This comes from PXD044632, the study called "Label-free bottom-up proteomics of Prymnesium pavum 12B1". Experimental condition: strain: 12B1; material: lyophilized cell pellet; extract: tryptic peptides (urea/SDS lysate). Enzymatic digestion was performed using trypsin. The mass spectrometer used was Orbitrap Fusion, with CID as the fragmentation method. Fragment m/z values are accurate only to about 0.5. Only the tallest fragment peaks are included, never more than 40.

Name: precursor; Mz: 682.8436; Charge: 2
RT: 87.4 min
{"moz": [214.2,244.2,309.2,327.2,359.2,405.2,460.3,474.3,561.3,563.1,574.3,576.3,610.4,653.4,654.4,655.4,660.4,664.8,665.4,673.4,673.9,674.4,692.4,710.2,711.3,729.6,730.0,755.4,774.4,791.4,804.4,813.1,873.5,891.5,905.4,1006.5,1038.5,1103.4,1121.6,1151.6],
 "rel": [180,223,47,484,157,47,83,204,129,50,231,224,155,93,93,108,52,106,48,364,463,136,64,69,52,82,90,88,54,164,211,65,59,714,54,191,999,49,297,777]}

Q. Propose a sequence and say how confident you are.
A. NVLFSMVNTDPK (99%)

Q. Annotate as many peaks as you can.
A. 214.2: b2, 244.2: y2, 309.2: b3-H2O, 327.2: b3, 359.2: y3, 460.3: y4, 474.3: b4, 561.3: b5, 574.3: y5, 576.3: y10(2+), 655.4: y6-H2O, 673.4: y6, 673.9: precursor-H2O(2+), 692.4: b6, 774.4: b7-NH3, 791.4: b7, 804.4: y7, 873.5: y8-H2O, 891.5: y8, 905.4: b8, 1006.5: b9, 1038.5: y9, 1121.6: b10, 1151.6: y10

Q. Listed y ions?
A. y2, y3, y4, y5, y6, y7, y8, y9 and y10.

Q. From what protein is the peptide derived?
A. Nicotinamide phosphoribosyltransferase (AB1Y20_012636, A0AB34IL64), residues 115 to 126.

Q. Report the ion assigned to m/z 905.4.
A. At m/z 905.4 the ion is b8, which denotes the first 8 residues (NVLFSMVN), charge 1+.

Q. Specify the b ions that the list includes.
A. b2, b3, b4, b5, b6, b7, b8, b9 and b10.